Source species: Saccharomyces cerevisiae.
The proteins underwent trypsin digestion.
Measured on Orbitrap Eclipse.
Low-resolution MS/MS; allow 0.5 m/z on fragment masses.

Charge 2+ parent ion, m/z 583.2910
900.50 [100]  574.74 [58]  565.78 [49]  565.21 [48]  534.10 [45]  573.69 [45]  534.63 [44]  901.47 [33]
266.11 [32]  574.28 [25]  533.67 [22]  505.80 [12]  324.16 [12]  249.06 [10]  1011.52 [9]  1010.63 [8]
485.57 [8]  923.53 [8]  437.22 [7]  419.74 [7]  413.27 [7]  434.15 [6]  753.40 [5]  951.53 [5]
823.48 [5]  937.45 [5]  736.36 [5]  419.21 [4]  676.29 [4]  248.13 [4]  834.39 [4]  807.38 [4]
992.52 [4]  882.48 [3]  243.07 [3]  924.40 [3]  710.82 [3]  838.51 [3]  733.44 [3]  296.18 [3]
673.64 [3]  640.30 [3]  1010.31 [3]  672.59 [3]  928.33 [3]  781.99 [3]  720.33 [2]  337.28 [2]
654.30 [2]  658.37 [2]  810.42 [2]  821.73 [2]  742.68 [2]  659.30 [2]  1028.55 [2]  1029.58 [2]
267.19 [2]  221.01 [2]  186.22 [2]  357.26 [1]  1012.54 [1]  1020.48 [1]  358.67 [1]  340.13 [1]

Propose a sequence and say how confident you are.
{"HQPQYVGLSH": "high"}

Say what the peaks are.
y8 at 900.50; prec-H2O++ at 574.74; y8 13C at 901.47; b2 at 266.11; b9++ or y9-H2O++ at 505.80; b2-NH3 at 249.06; y9-NH3 at 1011.52; b9 at 1010.63; b8 at 923.53; y4 at 413.27; b6 at 753.40; b6-NH3 at 736.36; b2-H2O at 248.13; b9-H2O at 992.52; y8-H2O at 882.48; y2 at 243.07; b8 13C at 924.40; b5 at 654.30; b7 at 810.42; y9 at 1028.55; y9-NH3 13C at 1012.54

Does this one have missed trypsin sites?
There are none.